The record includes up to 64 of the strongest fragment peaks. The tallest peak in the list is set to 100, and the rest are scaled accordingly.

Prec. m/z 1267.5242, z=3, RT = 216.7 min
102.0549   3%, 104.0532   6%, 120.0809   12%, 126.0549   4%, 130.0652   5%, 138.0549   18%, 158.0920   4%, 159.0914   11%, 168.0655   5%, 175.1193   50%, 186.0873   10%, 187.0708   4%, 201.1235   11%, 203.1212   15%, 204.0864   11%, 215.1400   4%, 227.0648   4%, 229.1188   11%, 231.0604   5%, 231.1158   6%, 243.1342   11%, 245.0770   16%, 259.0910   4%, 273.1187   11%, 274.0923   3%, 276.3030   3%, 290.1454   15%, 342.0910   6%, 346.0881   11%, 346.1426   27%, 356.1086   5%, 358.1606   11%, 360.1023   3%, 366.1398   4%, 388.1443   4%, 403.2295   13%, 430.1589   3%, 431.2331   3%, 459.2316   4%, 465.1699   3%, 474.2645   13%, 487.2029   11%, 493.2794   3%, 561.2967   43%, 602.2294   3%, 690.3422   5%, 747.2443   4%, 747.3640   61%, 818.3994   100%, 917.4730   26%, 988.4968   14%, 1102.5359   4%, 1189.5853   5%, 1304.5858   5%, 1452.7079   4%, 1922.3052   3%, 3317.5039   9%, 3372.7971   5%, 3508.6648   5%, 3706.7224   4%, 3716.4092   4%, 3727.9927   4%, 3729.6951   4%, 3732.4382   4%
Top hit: MVDLEEDEDWANADELEDDDFDSNAVAGESALDR [90%]
Mods: none
Formula: C156H230N40O69S
Calculated mass: 3799.5439 Da
Taxon: Homo sapiens
Stretches of unproven order: M1-V2, E5-F21
Peak annotations:
  175.1193 y1
  290.1454 y2
  403.2295 y3
  474.2645 y4
  561.2967 y5
  690.3422 y6
  747.3640 y7
  818.3994 y8
  917.4730 y9
  988.4968 y10
  1102.5359 y11
  1189.5853 y12
  1304.5858 y13
  231.1158 b2
  346.1426 b3
  459.2316 b4
  158.0920 y1-NH3
  273.1187 y2-NH3
  203.1212 a2
  431.2331 a4
  186.0873 AN internal
  187.0708 AD internal
  201.1235 DL-CO internal
  215.1400 LE-CO internal
  227.0648 ED-H2O internal
  229.1188 DL internal
  231.0604 DD internal
  243.1342 LE internal
  245.0770 ED internal
  259.0910 EE internal
  342.0910 DED-H2O internal
  346.0881 DDD internal
  358.1606 DLE internal
  360.1023 DED internal
  388.1443 DSNA internal
  430.1589 NADE internal
  487.2029 DLEE internal
  102.0549 imm. E
  104.0532 imm. M
  120.0809 imm. F
  159.0914 imm. W

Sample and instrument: The origin of the sample is Homo sapiens. Precursor fragmentation: HCD.